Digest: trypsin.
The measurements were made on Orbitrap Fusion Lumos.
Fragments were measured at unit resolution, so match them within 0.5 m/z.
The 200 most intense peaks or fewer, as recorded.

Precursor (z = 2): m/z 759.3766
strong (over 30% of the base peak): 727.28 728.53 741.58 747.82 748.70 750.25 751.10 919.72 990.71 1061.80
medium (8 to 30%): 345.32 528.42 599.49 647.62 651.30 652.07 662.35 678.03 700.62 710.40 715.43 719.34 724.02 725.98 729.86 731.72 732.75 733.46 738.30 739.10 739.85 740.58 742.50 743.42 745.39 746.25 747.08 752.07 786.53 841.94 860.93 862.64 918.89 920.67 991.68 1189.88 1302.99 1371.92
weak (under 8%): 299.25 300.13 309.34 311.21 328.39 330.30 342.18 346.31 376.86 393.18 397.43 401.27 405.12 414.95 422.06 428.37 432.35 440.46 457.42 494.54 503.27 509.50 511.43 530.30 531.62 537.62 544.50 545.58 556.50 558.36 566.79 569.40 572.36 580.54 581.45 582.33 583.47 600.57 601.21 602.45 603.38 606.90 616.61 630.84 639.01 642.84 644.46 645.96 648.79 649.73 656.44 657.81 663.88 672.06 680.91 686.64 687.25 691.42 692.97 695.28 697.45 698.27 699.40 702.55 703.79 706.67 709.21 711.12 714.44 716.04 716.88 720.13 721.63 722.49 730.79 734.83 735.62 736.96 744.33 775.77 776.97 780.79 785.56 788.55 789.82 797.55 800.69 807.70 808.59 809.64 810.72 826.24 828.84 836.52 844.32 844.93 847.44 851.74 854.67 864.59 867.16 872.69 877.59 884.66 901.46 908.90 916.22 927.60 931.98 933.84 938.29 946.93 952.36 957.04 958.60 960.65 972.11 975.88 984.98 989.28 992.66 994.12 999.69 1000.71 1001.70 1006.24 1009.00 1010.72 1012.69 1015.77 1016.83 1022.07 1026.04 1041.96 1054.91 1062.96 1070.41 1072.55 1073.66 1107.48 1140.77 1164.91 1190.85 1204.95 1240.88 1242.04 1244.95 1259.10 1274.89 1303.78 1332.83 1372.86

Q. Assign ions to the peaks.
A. 440.46 is b4-NH3 | 457.42 is b4 | 528.42 is b5 | 599.49 is b6 | 647.62 is y5 | 648.79 is y5 iso1 | 652.07 is y12++ | 743.42 is b8 | 744.33 is b8 iso1 | 750.25 is precursor-H2O++ | 862.64 is y7 | 919.72 is y8 | 920.67 is y8 iso1 | 990.71 is y9 | 991.68 is y9 iso1 | 1000.71 is b10 | 1001.70 is b10 iso1 | 1061.80 is y10 | 1062.96 is y10 iso1 | 1189.88 is y11 | 1190.85 is y11 iso1 | 1302.99 is y12 | 1371.92 is b13 | 1372.86 is b13 iso1

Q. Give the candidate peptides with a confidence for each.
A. SQLQAAGSQEEELK
Posterior probability: 0.99
Other contenders: -

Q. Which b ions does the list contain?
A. b4, b5, b6, b8, b10 and b13.

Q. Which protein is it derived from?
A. Protein CASP (SELMODRAFT_173154, D8RPP0), residues 288 to 301.